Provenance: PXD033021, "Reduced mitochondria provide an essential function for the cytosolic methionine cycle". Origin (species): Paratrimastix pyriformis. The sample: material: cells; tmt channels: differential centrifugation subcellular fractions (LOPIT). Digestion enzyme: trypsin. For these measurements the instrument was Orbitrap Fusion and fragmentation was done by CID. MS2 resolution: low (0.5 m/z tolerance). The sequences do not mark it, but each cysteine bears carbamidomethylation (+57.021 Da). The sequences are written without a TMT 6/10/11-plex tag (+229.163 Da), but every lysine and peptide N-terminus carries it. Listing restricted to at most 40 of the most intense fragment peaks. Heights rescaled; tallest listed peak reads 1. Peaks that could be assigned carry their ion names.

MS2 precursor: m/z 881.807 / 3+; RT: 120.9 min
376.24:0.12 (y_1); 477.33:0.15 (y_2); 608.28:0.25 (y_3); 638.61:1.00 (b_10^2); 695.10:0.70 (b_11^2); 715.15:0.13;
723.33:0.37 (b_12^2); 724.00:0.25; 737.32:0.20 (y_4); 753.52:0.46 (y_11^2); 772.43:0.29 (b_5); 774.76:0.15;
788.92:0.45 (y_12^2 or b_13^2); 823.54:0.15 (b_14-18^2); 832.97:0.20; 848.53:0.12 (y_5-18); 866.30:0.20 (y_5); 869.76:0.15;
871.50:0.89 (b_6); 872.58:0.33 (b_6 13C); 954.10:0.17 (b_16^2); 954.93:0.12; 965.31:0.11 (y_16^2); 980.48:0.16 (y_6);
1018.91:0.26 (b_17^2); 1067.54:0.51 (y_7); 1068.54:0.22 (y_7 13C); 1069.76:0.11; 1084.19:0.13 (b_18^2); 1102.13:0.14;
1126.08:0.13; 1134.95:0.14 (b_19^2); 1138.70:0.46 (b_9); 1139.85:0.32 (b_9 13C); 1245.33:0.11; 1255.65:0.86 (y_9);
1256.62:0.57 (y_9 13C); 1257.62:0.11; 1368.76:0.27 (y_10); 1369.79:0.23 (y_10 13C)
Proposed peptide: VLCLGVPVAHLGMSNEEMTK (firm, 99%)
PTMs: only the fixed ones; Calculated monoisotopic mass: 2642.4000 Da; Matched intensity: 86%; Bonds covered: 14 of 19; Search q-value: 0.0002; Protein match: 60S ribosomal protein L10a (PAPYR_5675, A0ABQ8UKK6); Protein positions: 166-185; Neutral mass: 2642.399 Da; Stretches of unproven order: V1-L4, P7-A9